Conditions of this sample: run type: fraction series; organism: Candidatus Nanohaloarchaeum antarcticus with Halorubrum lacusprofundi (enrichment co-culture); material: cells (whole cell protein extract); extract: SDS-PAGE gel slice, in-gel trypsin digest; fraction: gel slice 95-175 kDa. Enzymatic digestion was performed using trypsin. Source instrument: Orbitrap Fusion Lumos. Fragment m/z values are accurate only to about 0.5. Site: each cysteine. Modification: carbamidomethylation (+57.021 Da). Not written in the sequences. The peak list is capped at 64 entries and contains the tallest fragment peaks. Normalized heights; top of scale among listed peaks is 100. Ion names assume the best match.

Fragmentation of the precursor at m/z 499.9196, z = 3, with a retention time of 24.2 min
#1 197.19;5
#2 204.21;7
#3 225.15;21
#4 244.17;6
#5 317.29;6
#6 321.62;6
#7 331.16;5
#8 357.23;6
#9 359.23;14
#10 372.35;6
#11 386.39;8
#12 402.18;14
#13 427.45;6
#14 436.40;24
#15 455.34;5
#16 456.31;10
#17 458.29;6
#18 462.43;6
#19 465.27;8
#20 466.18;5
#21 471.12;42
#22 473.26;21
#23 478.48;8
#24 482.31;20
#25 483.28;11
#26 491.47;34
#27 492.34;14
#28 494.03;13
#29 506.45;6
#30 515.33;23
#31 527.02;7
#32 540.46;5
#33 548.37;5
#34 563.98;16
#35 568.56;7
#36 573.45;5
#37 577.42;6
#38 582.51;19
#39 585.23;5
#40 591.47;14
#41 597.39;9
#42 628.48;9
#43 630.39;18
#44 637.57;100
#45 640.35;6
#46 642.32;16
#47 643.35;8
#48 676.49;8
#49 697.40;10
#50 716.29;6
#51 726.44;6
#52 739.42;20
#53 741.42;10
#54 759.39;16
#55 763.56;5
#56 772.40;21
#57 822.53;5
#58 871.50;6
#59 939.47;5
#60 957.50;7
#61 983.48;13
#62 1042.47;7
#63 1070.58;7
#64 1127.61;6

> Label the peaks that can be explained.
637.57: y11++, 471.12: y12+++, 515.33: y5, 225.15: b2, 772.40: b6, 582.51: b10-H2O++, 563.98: y10++, 591.47: b10++, 983.48: b8, 494.03: p-H2O+++, 628.48: y11-H2O++, 676.49: b12++, 204.21: y2, 726.44: y7, 372.35: b3, 506.45: y9++, 317.29: y3, 244.17: b4++, 197.19: a2

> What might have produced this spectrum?
SHFDREPNPTLGK (99%)